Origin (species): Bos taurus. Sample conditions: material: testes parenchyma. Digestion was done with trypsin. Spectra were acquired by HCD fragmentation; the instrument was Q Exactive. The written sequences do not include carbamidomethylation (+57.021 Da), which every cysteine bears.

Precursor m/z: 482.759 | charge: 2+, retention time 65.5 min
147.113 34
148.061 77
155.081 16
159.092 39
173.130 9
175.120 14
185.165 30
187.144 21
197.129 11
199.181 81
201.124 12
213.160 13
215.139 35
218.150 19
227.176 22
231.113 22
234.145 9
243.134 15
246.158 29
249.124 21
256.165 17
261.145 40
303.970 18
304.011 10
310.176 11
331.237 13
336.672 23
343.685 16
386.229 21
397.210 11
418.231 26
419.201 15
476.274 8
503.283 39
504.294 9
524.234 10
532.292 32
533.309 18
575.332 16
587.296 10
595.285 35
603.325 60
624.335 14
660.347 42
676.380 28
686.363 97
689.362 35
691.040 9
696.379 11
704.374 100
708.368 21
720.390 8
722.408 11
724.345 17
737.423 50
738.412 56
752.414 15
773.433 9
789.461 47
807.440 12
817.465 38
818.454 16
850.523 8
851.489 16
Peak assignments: [(148.061, "y1"), (261.145, "y2"), (419.201, "b3"), (532.292, "b4"), (603.325, "b5"), (704.374, "b6"), (817.465, "b7"), (243.134, "y2-H2O"), (686.363, "b6-H2O"), (343.685, "b6-H2O++"), (504.294, "a4"), (575.332, "a5"), (676.380, "a6"), (789.461, "a7")]
Best candidate: RDFIATLE
P(correct): 98%
Mods: none | Chemical formula: C43H69N11O14 | Organism: Bos taurus | Observed mass: 963.503 Da | Specificity: one end was not made by the enzyme | Order not fixed by the main ion series: R1-F3